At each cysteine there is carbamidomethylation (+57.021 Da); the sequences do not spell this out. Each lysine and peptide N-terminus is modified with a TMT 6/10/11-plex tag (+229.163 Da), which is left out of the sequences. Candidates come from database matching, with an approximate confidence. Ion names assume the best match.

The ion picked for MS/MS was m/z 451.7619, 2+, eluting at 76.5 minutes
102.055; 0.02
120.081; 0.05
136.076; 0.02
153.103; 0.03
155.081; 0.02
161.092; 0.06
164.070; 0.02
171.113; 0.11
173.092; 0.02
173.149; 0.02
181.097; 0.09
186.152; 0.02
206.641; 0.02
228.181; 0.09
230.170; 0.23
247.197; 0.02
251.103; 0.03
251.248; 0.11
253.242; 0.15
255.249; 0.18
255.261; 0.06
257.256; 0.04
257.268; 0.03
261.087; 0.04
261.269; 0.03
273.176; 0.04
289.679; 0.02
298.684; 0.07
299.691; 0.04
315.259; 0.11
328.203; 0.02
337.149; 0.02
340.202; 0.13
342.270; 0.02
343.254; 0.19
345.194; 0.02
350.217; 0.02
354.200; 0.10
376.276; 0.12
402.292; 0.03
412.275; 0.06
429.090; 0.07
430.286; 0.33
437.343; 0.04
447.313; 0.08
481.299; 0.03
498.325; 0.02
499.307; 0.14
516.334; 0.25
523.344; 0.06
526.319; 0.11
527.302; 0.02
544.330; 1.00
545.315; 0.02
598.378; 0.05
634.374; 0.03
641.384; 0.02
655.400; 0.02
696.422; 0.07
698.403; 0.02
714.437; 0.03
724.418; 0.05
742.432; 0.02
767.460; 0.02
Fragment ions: 161.092: y(2)+, 343.254: b(1)+, 430.286: b(2)+, 544.330: b(3)+, 641.384: b(4)+, 742.432: b(5)+, 412.275: b(2)-H2O+, 526.319: b(3)-H2O+, 527.302: b(3)-NH3+, 724.418: b(5)-H2O+, 315.259: a(1)+, 402.292: a(2)+, 516.334: a(3)+, 714.437: a(5)+, 155.081: int. TA-H2O, 173.092: int. TA, 230.170: cleaved tag
Proposed peptide: ISNPTAA - very likely
Elemental formula: C36[13C]4H68N9[15N]O13
Theoretical neutral mass: 901.5072 Da
Share of listed intensity explained: 51%
Taxon: Cyprinodon variegatus
Measured neutral mass: 901.509 Da

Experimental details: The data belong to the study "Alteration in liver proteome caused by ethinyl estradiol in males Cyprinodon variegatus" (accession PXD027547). In terms of species, the sample is from Cyprinodon variegatus. Sample conditions: run type: fraction series; material: liver; sex: male; TMT mix: 5 ethinyl estradiol 100 ng/L pools and 5 solvent control (DMSO) pools; time: 7 days exposure. Digest: trypsin. For these measurements the instrument was LTQ Orbitrap Elite.